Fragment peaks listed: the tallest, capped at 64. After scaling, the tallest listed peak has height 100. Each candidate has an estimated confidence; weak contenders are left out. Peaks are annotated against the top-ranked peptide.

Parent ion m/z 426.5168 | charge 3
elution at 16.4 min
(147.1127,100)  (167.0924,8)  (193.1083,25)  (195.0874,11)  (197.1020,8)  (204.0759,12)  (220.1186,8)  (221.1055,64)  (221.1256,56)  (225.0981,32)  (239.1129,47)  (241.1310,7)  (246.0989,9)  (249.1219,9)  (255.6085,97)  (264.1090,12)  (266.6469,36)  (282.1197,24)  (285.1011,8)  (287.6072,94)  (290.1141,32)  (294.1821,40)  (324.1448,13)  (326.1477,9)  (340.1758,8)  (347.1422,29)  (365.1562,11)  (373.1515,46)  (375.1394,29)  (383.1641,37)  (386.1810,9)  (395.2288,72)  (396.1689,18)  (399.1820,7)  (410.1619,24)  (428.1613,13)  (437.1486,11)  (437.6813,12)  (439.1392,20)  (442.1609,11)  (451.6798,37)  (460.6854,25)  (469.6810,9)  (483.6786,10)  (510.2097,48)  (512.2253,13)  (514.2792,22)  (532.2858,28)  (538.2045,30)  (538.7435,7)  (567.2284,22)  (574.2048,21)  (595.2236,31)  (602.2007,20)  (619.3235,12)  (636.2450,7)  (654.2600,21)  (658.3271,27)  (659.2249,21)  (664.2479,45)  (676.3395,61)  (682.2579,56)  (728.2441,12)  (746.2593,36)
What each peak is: {"y1 +K": 147.11, "y2 +F": 294.18, "y3 +T": 395.23, "y4 +H": 532.29, "y4 2+": 266.65, "y5 +S": 619.32, "y6 +G": 676.34, "b2 +HM(+15.99)": 285.10, "b4 +N(-17.03)G": 439.14, "b5 +Y": 602.20, "b6 +G": 659.22, "b7 +S": 746.26, "b8 2+ +H": 442.16, "y4-H2O": 514.28, "y6-H2O": 658.33, "b2-CH4SO": 221.11, "b4-CH4SO": 375.14, "b5-CH4SO": 538.20, "b6-CH4SO": 595.22, "b7-CH4SO": 682.26, "b7-H2O": 728.24, "b9-H2O 2+": 483.68, "a5": 574.20, "internal GSH-H2O": 264.11, "internal GSH": 282.12, "internal SHT": 326.15, "internal GSHT": 383.16, "internal HTF": 386.18}
Sequences that fit:
1. HM(+15.99)N(-17.03)GYGSHTFK | 0.70
Measured neutral mass: 1276.529 Da

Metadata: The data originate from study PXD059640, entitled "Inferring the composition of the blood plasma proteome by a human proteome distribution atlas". Organism(s): Homo sapiens. Digest: trypsin. MS instrument: Q Exactive | fragmentation: HCD.